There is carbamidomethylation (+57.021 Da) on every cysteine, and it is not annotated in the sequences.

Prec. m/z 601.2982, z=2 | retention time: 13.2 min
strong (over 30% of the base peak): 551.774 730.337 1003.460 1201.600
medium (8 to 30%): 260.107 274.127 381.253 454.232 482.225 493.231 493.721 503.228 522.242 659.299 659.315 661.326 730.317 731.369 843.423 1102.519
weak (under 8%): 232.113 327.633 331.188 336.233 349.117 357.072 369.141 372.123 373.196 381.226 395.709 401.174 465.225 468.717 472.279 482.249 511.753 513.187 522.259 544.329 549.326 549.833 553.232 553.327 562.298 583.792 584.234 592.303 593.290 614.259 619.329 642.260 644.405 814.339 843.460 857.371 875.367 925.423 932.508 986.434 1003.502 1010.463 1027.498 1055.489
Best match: VVCLAHCSGAK (secure)
Modifications: only the fixed ones; Elemental formula: C49H84N16O15S2; Precursor mass error: +6.2 ppm; Matched intensity: 54%; Observed mass: 1200.582 Da; Residues whose order the peaks leave open: C7-A10
Ion assignments: 522.24 -> y5 | 659.30 -> y6 | 730.34 -> y7 | 843.42 -> y8 | 1003.46 -> y9 | 1102.52 -> y10 | 1055.49 -> b10 | 986.43 -> y9-NH3 | 493.23 -> y9-H2O++ | 493.72 -> y9-NH3++ | 1027.50 -> a10 | 1201.60 -> p | 369.14 -> int AHC | 373.20 -> int VCL | 482.23 -> int CLAH

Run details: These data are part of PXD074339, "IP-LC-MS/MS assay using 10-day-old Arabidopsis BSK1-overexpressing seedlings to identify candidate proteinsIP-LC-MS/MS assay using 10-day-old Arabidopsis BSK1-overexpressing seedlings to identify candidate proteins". Sample source (organism): Arabidopsis thaliana. Sample details: material: seedlings; time: 10 days; extract: anti-GFP immunoprecipitation. Enzymatic digestion was performed using trypsin. Measured on timsTOF Pro (CID).